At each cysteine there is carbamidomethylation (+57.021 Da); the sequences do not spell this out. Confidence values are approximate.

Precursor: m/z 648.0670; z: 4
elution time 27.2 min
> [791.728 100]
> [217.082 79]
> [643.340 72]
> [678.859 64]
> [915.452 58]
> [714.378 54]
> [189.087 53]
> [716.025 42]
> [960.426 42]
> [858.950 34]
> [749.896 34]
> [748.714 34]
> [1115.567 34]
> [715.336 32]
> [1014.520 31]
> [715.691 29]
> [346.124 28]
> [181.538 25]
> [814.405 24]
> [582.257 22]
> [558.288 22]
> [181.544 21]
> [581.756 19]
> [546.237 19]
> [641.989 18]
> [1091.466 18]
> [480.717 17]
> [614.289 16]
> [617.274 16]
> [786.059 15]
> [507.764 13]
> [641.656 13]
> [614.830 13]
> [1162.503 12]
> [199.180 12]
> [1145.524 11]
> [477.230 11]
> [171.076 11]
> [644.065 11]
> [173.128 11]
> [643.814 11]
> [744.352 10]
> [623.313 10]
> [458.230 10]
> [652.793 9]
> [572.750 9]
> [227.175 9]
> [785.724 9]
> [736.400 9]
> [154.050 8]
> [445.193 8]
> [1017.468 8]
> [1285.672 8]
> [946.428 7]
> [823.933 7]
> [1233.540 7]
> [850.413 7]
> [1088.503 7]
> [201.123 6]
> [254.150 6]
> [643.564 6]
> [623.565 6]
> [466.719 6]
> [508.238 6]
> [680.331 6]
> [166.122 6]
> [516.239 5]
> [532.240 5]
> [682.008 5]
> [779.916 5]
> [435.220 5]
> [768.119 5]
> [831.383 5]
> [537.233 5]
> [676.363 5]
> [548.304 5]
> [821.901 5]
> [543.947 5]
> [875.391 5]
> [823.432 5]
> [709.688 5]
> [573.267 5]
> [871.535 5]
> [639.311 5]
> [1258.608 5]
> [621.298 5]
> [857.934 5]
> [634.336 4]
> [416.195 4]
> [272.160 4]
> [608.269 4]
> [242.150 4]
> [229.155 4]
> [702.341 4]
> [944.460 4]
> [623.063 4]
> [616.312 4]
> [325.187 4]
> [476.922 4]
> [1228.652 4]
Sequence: SEEVTREEMAAAGLTVTVTHSNEK - very strong, 99%
Mods: none | Formula: C106H177N31O42S | Calculated monoisotopic mass: 2588.2388 Da | Error: +0.0 ppm | Explained intensity: 76% | Bonds covered: 19 of 23 | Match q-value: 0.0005 | Source protein: BAG family molecular chaperone regulator 1 (BAG1, Q99933) | Protein positions: 131-154 | Species: Homo sapiens | Stretches of unproven order: S1-E2, S21-K24
Interpreted peaks: internal VT-CO at 173.128 | a2 at 189.087 | internal VT at 201.123 | b2 at 217.082 | internal AGL at 242.150 | internal GLT-H2O at 254.150 | internal GLT at 272.160 | b3 at 346.124 | b7^2+ at 416.195 | b4 at 445.193 | y8^2+ at 458.230 | y4 at 477.230 | b8^2+ at 480.717 | y9^2+ at 507.764 | internal TREE at 516.239 | b9-H2O^2+ at 537.233 | y16^3+ at 543.947 | b5 at 546.237 | y10^2+ at 558.288 | b10-H2O^2+ at 572.750 | b10^2+ at 581.756 | b10^2+ isotope at 582.257 | b11-H2O^2+ at 608.269 | y5 at 614.289 | y11^2+ at 614.830 | b11^2+ at 617.274 | y12-H2O^2+ at 634.336 | y12^2+ at 643.340 | p-H2O^4+ at 643.564 | p-NH3^4+ at 643.814 | p-NH3^4+ isotope at 644.065 | b12^2+ at 652.793 | y13^2+ at 678.859 | y19^3+ at 682.008 | b6 at 702.341 | y14^2+ at 714.378 | y6 at 715.336 | y20^3+ at 715.691 | y20^3+ isotope at 716.025 | y21^3+ at 748.714 | y15^2+ at 749.896 | y22^3+ at 791.728 | y7 at 814.405 | b7 at 831.383 | y8 at 915.452 | y18^2+ at 944.460 | b8 at 960.426 | y9 at 1014.520 | b9 at 1091.466 | y10 at 1115.567 | b10 at 1162.503 | y11 at 1228.652 | b11 at 1233.540 | y12 at 1285.672

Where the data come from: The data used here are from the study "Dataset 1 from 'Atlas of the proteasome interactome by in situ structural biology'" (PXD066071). Species: Homo sapiens. In situ photo-crosslinking (SDA, UV) of HCT116 cells with a tagged proteasome subunit, followed by pull-down and crosslinking mass spectrometry to map proteasome interactions. These runs are size-exclusion fractions of enriched crosslinked peptides from the 26S proteasome, measured with a BoxCar method. Recorded for this sample: treatment: in situ SDA crosslinking with UV; fraction: SEC fraction 7. Enzymatic digestion was performed using trypsin. What were the spectra measured on? Orbitrap Eclipse.